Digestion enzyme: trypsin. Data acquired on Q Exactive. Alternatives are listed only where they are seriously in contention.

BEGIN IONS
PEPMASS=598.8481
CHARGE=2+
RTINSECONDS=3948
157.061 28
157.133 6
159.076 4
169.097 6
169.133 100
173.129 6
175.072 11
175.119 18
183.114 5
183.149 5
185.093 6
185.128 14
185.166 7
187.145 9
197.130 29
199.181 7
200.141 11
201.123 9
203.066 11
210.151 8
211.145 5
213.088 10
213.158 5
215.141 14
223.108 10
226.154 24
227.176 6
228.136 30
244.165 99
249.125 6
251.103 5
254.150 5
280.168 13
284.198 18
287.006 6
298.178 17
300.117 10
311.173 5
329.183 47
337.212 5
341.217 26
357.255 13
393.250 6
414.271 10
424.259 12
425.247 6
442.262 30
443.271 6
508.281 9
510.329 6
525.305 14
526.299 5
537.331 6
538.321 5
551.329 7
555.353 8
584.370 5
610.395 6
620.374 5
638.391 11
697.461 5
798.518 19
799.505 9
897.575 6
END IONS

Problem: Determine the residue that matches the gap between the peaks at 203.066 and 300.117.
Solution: Taking the difference yields 97.051, in agreement with proline (P), residue mass 97.053.

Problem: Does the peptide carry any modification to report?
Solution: No modifications to list.

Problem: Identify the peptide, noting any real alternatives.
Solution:
1. SDPVTLNLLPK: 99%

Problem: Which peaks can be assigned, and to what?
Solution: a2 = 175.07; b2 = 203.07; y2-H2O = 226.15; y2 = 244.17; PVT internal = 298.18; b3 = 300.12; TLN-H2O internal = 311.17; TLN internal = 329.18; LNL internal = 341.22; y3 = 357.26; TLNL internal = 442.26; PVTLN internal = 525.31; y5 = 584.37; y6 = 697.46; y7 = 798.52; y8 = 897.58